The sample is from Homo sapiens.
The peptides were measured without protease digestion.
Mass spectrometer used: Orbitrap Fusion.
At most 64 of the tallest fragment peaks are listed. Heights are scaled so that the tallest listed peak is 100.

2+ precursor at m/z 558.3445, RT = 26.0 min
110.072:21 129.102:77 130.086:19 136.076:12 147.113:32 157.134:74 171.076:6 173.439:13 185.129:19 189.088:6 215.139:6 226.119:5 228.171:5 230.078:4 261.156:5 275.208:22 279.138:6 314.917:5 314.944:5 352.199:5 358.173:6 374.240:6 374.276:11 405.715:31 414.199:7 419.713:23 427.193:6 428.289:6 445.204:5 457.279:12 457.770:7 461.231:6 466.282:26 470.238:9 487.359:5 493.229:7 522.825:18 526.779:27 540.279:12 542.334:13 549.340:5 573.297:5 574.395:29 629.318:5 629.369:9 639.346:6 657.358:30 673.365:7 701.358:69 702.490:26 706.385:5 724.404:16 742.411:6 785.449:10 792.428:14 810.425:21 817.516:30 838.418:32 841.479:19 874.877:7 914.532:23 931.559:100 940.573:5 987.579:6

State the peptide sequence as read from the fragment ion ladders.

The precursor ion at m/z 558.3445 carries charge 2+, so its neutral mass is 1114.674 Da.

The y series goes from the C-terminus, and its starting value is water plus a proton (19.018):
y1 147.113: +128.095 = K
y2 275.208: +128.095 = K
y3 374.276: +99.068 = V
y4 487.359: +113.083 = L/I
y5 574.395: +87.036 = S
y6 702.490: +128.095 = K
y7 817.516: +115.026 = D
y8 931.559: +114.043 = N
Intact peptide (MH+) less the final y ion: 184.12 = a gap that could be A + L/I

b ions in order from the N-terminus, measured from a proton (1.007):
b2 185.129: +184.122 = a gap that could be A + L/I
b4 414.199: +229.070 = a gap that could be D + N
b? 742.411: +328.212 = an unresolved gap
b? 841.479: +99.068 = V
What is left from the last b ion to MH+ less water: 256.19 = possibly K + K

The steps fix <184.122>NDKSLVKK, where a mass stands for residues that they leave open. Each L may be isoleucine.

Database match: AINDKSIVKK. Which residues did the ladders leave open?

184.122 Da is AI, whose residues add up to 184.121.
Calculated mass 1114.671 Da; observed 1114.674 Da.

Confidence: confident
Fragment ions:
| m/z | ion |
|---|---|
| 129.102 | y1-H2O+ |
| 130.086 | y1-NH3+ |
| 147.113 | y1+ |
| 157.134 | a2+ |
| 185.129 | b2+ |
| 228.171 | VK internal |
| 230.078 | ND internal |
| 275.208 | y2+ |
| 358.173 | NDK internal |
| 374.276 | y3+ |
| 414.199 | b4+ |
| 428.289 | KSIV internal |
| 445.204 | NDKS internal |
| 457.279 | y8-H2O++ |
| 457.770 | y8-NH3++ |
| 466.282 | y8++ |
| 487.359 | y4+ |
| 522.825 | y9++ |
| 549.340 | p-H2O++ |
| 574.395 | y5+ |
| 702.490 | y6+ |
| 724.404 | b7-H2O+ |
| 742.411 | b7+ |
| 817.516 | y7+ |
| 841.479 | b8+ |
| 914.532 | y8-NH3+ |
| 931.559 | y8+ |